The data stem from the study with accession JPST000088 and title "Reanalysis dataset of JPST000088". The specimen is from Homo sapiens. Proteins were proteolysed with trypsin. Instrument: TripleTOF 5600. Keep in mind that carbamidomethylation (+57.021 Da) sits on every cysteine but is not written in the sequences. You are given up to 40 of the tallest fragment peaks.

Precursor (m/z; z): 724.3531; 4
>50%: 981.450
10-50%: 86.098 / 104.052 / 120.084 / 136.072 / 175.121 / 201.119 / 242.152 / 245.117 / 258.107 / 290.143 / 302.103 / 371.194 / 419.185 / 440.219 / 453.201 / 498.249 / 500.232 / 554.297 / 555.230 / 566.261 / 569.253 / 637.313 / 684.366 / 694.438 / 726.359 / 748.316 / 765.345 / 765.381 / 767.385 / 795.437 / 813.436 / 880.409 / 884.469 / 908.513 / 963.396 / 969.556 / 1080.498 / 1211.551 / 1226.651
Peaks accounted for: 86.098 immonium L/I; 104.052 immonium M; 175.121 y1; 242.152 b2; 290.143 y2; 371.194 b3; 419.185 y3; 566.261 y4; 748.316 y6-NH3; 765.345 y6; 795.437 b7-H2O; 813.436 b7; 908.513 b8-H2O; 1080.498 y9; 1211.551 y10
Possible identities:
1. LQELESLIANLGTGDEMVTDQAFEDR	very likely
Modified residues: none
Elemental formula: C122H196N32O47S
Theoretical neutral mass: 2893.3651 Da
Error: +6.3 ppm
Share of listed intensity explained: 41%
Backbone bonds with an ion: 10 of 25
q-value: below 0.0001
Observed mass: 2893.383 Da
Order taken from the database: L1-Q2, L4-L7, I8-E16, V18-D20, Q21-A22